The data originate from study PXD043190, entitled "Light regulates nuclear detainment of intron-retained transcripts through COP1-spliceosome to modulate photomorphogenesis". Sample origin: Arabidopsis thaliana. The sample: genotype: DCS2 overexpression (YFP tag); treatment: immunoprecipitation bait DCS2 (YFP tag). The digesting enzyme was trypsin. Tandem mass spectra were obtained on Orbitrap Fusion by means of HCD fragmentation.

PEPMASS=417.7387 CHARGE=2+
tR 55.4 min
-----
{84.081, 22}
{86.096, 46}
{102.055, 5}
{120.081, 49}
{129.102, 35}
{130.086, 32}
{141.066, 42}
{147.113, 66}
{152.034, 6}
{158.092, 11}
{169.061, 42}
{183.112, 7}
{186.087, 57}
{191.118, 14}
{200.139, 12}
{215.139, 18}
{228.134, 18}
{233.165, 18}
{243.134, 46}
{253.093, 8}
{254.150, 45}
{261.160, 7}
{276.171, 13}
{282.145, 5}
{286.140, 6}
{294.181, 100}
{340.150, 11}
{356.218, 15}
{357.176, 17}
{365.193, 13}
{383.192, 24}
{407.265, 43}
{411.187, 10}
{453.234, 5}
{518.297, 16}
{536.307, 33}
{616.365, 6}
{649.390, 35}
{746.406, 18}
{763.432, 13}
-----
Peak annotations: 84.081 (immonium K-NH3) | 86.096 (immonium L/I) | 102.055 (immonium E) | 120.081 (immonium F) | 129.102 (y1-H2O) | 130.086 (y1-NH3) | 147.113 (y1) | 158.092 (a2) | 169.061 (b2-NH3) | 186.087 (b2) | 200.139 (int NL-CO) | 215.139 (int LE-CO) | 228.134 (int NL) | 233.165 (int IF-CO) | 243.134 (int LE) | 261.160 (int IF) | 276.171 (y2-H2O) | 282.145 (b3-NH3) | 294.181 (y2) | 356.218 (int LEI) | 357.176 (int NLE) | 407.265 (y3) | 411.187 (b4-NH3) | 518.297 (y4-H2O) | 536.307 (y4) | 649.390 (y5) | 746.406 (y6-NH3) | 763.432 (y6)
Proposed peptide: ANLEIFK (prob. 99%)
Calculated monoisotopic mass: 833.4647 Da
Mass error: -2.2 ppm
Backbone bonds with an ion: 6 of 6
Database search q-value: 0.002
Measured neutral mass: 833.463 Da
Specificity: one end was not made by the enzyme
Order taken from the database: none